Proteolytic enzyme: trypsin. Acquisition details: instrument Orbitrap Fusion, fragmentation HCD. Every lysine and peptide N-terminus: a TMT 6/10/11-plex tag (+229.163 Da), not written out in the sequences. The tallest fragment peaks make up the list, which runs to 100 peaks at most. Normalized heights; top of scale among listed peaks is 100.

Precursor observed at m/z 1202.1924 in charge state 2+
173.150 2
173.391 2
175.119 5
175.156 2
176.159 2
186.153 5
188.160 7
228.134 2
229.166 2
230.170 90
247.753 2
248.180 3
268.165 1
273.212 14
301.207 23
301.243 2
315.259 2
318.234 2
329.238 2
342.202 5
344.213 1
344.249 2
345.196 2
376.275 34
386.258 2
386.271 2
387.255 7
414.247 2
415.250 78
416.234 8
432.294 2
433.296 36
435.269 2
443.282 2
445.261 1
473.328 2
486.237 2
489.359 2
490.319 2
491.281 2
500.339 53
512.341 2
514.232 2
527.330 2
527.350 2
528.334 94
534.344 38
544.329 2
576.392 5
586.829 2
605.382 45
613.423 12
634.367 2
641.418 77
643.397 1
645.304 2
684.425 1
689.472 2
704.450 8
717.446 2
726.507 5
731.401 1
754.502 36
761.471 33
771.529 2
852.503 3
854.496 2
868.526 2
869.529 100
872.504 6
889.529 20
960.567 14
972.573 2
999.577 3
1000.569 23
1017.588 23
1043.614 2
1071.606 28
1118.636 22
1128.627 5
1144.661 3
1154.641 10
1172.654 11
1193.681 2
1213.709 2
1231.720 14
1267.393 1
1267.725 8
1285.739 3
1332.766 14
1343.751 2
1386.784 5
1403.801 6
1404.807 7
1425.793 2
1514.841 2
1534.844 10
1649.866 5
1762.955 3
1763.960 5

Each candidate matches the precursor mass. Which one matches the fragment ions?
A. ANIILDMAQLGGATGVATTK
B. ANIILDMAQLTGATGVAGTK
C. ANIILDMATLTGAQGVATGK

C, sequence ANIILDMATLTGAQGVATGK. The number of matched b and y ions is 14 for A, 18 for B and 28 for C.

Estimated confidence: 99%
Assignments: 376.275 = y1, 433.296 = y2, 534.344 = y3, 605.382 = y4, 704.450 = y5, 761.471 = y6, 889.529 = y7, 960.567 = y8, 1017.588 = y9, 1118.636 = y10, 1231.720 = y11, 1332.766 = y12, 1403.801 = y13, 1534.844 = y14, 1649.866 = y15, 1762.955 = y16, 301.207 = b1, 415.250 = b2, 528.334 = b3, 641.418 = b4, 754.502 = b5, 869.529 = b6, 1000.569 = b7, 1071.606 = b8, 1172.654 = b9, 1285.739 = b10, 1386.784 = b11, 1514.841 = b13, 872.504 = y7-NH3, 999.577 = y9-H2O, 1213.709 = y11-H2O, 852.503 = b6-NH3, 1154.641 = b9-H2O, 1267.725 = b10-H2O, 1425.793 = b12-H2O, 273.212 = a1, 387.255 = a2, 500.339 = a3, 613.423 = a4, 726.507 = a5, 972.573 = a7, 1043.614 = a8, 1144.661 = a9, 1193.681 = parent-NH3(2+), 228.134 = internal-NI, 342.202 = internal-ILD, 230.170 = whole tag, 1404.807 = y13 M+1, 1763.960 = y16 M+1